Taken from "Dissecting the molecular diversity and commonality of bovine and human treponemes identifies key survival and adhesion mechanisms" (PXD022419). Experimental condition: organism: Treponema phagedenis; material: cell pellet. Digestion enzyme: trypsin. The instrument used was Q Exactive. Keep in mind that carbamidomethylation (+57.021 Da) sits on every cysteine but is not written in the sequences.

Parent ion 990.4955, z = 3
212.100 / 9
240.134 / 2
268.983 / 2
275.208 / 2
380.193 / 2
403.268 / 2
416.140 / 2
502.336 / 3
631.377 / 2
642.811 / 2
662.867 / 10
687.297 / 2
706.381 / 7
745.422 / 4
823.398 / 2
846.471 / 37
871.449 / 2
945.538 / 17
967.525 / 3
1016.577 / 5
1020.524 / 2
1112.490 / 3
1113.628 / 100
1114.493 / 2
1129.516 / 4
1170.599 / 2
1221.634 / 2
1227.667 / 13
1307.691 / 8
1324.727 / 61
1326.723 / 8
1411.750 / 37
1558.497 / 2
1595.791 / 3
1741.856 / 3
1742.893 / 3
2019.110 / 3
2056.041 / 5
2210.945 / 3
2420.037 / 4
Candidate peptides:
  IGENDTGLNTGGVGCISPNPAVTNEVQKK	99%
Modifications: only the fixed ones
Calculated mass: 2968.4560 Da
Intensity explained: 85%
Cleavages seen: 17 of 28
Protein: Phosphoribosylamine--glycine ligase (purD, A0A0B7GZP3)
Measured neutral mass: 2968.465 Da
Order not fixed by the main ion series: I1-T6, L8-N9, T10-G12, G14-I16
Explained peaks: y2+ (275.208), PNPA internal (380.193), y3+ (403.268), GEND internal (416.140), y4+ (502.336), y5+ (631.377), y12++ (662.867), b7+ (687.297), y13++ (706.381), y6+ (745.422), y7+ (846.471), y16++ (871.449), y8+ (945.538), y9+ (1016.577), b12-NH3+ (1112.490), y10+ (1113.628), b12+ (1129.516), y23++ (1170.599), y11+ (1227.667), y12-NH3+ (1307.691), y12+ (1324.727), y13+ (1411.750), y20+ (2056.041)